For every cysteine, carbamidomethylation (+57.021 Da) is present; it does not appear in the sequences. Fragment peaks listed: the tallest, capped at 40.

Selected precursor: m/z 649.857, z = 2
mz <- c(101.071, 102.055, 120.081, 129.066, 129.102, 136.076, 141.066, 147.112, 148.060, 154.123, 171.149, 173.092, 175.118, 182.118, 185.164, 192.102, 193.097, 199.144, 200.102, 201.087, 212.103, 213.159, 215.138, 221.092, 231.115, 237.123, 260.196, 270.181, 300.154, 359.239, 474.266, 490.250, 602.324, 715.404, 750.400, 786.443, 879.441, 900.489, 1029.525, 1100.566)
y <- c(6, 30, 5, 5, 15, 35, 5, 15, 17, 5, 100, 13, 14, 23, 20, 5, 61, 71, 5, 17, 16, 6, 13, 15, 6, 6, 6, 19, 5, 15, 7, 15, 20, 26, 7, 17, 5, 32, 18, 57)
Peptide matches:
- VVAENALQDALR: 99%
Modified residues: none
Molecular formula: C55H95N17O19
Monoisotopic mass: 1297.6990 Da
Matched intensity: 60%
Cleavages seen: 9 of 11
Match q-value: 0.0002
Protein: D-alanine--D-alanine ligase B (ddlB, Q8X9Y6)
Location: 157-168
Species: Escherichia coli
Order taken from the database: A10-L11
Fragment assignments:
175.118 → y1
359.239 → y3
474.266 → y4
602.324 → y5
715.404 → y6
786.443 → y7
900.489 → y8
1029.525 → y9
1100.566 → y10
199.144 → b2
270.181 → b3
171.149 → a2
173.092 → internal AE-CO
201.087 → internal AE
300.154 → internal VAE
101.071 → Q immonium
102.055 → E immonium

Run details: Species: Escherichia coli. Digestion: trypsin. Note that the instrument was Q Exactive.